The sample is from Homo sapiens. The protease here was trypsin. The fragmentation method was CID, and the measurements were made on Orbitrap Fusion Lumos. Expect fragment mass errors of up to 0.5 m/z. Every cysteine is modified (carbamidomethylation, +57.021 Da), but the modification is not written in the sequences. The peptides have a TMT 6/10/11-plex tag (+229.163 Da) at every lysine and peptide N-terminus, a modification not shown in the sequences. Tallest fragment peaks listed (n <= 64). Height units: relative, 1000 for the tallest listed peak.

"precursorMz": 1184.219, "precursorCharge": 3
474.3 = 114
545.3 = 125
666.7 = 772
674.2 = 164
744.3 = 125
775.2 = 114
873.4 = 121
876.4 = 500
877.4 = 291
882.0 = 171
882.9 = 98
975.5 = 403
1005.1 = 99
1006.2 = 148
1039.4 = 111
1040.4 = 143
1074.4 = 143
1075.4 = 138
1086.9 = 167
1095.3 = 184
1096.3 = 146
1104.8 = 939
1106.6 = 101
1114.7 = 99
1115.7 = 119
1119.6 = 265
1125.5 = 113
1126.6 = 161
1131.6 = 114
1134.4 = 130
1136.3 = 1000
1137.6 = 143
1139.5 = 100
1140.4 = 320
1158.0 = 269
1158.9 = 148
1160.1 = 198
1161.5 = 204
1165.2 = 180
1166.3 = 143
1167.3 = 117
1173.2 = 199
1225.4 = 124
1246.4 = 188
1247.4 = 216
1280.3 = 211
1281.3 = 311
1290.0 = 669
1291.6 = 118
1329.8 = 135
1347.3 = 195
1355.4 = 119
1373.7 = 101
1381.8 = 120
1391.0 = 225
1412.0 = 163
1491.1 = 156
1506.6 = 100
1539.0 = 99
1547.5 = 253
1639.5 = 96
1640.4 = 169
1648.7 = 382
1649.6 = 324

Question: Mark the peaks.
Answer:
744.3	y6
873.4	y7 +E
666.7	y9^2 +KT
882.0	y13^2
975.5	y15^2 +SV
1161.5	y18^2 +DEE
1539.0	y25^2
474.3	b2 +ML
545.3	b3 +A
674.2	b4 +E
876.4	b6 +SD
1074.4	b8-H3PO4
1131.6	b9-H3PO4
1246.4	b10-H3PO4
1280.3	b19-H2O^2
1355.4	b21-H3PO4^2
1412.0	b22-H3PO4^2
877.4	b6 M+1

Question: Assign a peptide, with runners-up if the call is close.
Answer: MLAESDES[+79.9663]GDEESVSQTDKTELQNTLR, probability 85% / MLAESDESGDEES[+79.9663]VSQTDKTELQNTLR, probability 5%

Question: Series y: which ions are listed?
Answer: y6, y7, y9, y13, y15, y18 and y25.

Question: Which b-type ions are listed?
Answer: b2, b3, b4 and b6.